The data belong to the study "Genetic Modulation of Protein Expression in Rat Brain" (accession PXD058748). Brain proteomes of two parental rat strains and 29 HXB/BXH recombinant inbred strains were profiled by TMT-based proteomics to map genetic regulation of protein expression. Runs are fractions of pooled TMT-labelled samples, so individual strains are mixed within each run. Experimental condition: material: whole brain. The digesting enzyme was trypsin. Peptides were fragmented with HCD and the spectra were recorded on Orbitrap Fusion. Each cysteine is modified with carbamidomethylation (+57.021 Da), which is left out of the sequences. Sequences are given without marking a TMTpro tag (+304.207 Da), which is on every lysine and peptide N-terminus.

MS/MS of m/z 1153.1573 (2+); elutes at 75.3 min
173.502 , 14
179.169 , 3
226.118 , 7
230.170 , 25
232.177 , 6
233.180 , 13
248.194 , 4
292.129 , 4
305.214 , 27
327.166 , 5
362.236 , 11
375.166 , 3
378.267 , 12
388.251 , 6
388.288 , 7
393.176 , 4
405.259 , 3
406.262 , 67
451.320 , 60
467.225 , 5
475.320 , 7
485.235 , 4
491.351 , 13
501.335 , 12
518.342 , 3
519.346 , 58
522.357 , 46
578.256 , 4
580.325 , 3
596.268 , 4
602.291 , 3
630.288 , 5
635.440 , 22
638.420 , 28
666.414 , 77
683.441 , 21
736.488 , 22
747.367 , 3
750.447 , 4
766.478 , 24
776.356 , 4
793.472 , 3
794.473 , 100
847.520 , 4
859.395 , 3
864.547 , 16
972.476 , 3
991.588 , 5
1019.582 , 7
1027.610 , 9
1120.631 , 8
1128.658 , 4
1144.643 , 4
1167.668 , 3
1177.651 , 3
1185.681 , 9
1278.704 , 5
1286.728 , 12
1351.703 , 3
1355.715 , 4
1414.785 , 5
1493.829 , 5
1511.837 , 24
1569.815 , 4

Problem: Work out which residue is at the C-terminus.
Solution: Lysine (K)

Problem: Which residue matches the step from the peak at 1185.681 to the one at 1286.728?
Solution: Measured gap 101.047 versus residue mass 101.048: a match to threonine (T).

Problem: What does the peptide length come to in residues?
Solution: Number of residues: 15.

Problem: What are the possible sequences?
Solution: TLFQPQTGTYQTLAK (0.99)

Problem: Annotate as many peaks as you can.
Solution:
451.320 y1
522.357 y2
635.440 y3
736.488 y4
864.547 y5
1027.610 y6
1128.658 y7
1185.681 y8
1286.728 y9
1414.785 y10
1511.837 y11
406.262 b1
519.346 b2
666.414 b3
794.473 b4
1019.582 b6
1120.631 b7
1177.651 b8
1278.704 b9
1569.815 b11
847.520 y5-NH3
1167.668 y8-H2O
1493.829 y11-H2O
501.335 b2-H2O
378.267 a1
491.351 a2
638.420 a3
766.478 a4
991.588 a6
1144.643 p-NH3²⁺
226.118 internal-QP
292.129 internal-YQ
327.166 internal-PQT
375.166 internal-TYQ-H2O
393.176 internal-TYQ
485.235 internal-PQTGT
305.214 tag ion

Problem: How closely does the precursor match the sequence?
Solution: Calculation gives m/z 1153.1560, hence an error of +1.1 ppm.

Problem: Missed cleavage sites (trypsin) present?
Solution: None were missed.

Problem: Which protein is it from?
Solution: SEC24 homolog C, COPII coat complex component (Sec24c, A0A0G2K626), residues 695 to 709.